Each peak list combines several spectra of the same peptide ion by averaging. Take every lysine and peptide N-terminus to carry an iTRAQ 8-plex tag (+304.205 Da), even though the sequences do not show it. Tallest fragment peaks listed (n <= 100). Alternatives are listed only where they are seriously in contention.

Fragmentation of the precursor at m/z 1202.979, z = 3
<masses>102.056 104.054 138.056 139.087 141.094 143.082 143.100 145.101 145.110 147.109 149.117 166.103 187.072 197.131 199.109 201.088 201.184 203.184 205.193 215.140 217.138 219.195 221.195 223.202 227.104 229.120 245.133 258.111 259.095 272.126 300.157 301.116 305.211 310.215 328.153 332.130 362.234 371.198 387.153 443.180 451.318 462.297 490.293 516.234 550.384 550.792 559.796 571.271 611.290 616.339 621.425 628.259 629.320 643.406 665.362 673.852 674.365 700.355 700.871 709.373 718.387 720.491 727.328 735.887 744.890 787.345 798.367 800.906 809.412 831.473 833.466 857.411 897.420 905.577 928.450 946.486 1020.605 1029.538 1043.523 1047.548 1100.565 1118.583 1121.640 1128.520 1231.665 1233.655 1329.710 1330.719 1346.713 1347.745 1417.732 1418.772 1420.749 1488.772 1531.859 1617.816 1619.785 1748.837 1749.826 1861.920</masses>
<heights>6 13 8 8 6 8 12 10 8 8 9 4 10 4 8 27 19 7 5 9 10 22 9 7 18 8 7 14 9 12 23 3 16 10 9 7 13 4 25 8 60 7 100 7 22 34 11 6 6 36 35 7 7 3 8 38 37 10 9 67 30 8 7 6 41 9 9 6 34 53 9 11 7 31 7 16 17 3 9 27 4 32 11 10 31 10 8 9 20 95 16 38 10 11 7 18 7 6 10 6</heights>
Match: GQPMLN(deam)TAIDAAEMILTLAPETN(deam)GQVAVK, 99%
Mods: deamidation on N6 and deamidation on N23 | Formula: C143[13C]14H264N38[15N]2O51S2 | Calculated mass: 3605.9146 Da | Share of listed intensity explained: 64% | Cleavages seen: 24 of 28 | Protein match: Respiratory nitrate reductase 1 alpha chain (narG, P09152) | Protein positions: 942-970 | Species: Escherichia coli
Fragment annotation: [(451.318, "y1"), (550.384, "y2"), (621.425, "y3"), (720.491, "y4"), (905.577, "y6"), (1020.605, "y7"), (1121.640, "y8"), (1347.745, "y10"), (674.365, "y10^2"), (1418.772, "y11"), (1531.859, "y12"), (362.234, "b1"), (490.293, "b2"), (718.387, "b4"), (831.473, "b5"), (946.486, "b6"), (1047.548, "b7"), (1118.583, "b8"), (1231.665, "b9"), (1346.713, "b10"), (1417.732, "b11"), (1488.772, "b12"), (1617.816, "b13"), (1748.837, "b14"), (1861.920, "b15"), (1233.655, "y9-17"), (1330.719, "y10-17"), (665.362, "y10-18^2"), (1029.538, "b7-18"), (1100.565, "b8-18"), (462.297, "a2"), (143.082, "AA internal"), (187.072, "DA internal"), (197.131, "LT-18 internal"), (199.109, "PE-28 internal"), (201.088, "AE internal"), (215.140, "LT internal"), (217.138, "ML-28 internal"), (227.104, "PE internal"), (229.120, "LN(deam) internal"), (245.133, "ML internal"), (258.111, "DAA internal"), (272.126, "AAE internal"), (300.157, "AID internal"), (301.116, "N(deam)GQ internal"), (328.153, "PET internal"), (332.130, "AEM internal"), (371.198, "AIDA internal"), (387.153, "DAAE internal"), (443.180, "PETN(deam) internal"), (628.259, "PETN(deam)GQ internal"), (102.056, "imm(E)"), (104.054, "imm(M)"), (305.211, "tag ion"), (1749.826, "b14+i")]

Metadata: The sample was sourced from Escherichia coli. Peptide fragmentation: HCD.